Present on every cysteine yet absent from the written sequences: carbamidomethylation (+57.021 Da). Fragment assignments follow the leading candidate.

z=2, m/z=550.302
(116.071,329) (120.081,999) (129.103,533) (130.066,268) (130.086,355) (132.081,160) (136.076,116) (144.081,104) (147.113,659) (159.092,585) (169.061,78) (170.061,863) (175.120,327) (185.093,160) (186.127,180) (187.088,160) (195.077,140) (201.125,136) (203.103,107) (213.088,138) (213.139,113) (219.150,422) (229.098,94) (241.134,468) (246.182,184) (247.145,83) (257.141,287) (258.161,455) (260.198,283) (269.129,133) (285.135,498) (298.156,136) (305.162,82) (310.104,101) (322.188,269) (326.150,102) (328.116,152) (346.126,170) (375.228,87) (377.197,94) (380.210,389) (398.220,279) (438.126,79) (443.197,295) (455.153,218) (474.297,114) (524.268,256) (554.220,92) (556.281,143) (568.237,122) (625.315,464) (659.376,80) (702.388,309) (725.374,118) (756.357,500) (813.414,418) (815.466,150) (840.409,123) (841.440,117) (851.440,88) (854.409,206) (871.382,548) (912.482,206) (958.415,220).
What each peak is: y1+ +K 147.113, y2+ +I 260.198, y3+ +D 375.228, y4+ +V 474.297, y6+ +PM 702.388, y7+ +I 815.466, b2+ +HF 285.135, b3+ +I 398.220, b7+ 840.409, y1-H2O+ 129.103, y1-NH3+ 130.086, b3-H2O+ 380.210, a2+ 257.141, PMVD internal 443.197, PMVDI internal 556.281, imm(F) 120.081
Ranked matches:
1. HFIPMVDIK (0.99)
Chemical formula: C52H82N12O12S; Monoisotopic mass: 1098.5896 Da; Bonds covered: 6 of 8; Order not shown by the fragments: H1-F2, P4-M5

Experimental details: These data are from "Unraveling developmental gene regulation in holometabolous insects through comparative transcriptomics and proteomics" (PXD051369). The sample was sourced from Bombyx mori. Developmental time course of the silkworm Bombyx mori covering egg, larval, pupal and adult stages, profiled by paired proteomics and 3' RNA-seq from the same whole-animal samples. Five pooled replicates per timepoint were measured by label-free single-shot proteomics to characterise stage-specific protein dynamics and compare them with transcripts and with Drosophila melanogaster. Sample conditions: material: whole animal; time: pupa, day 3 post-pupation; stage: pupa. Proteins were cut into peptides with trypsin. Fragment spectra were generated by HCD and measured on Orbitrap Exploris 480.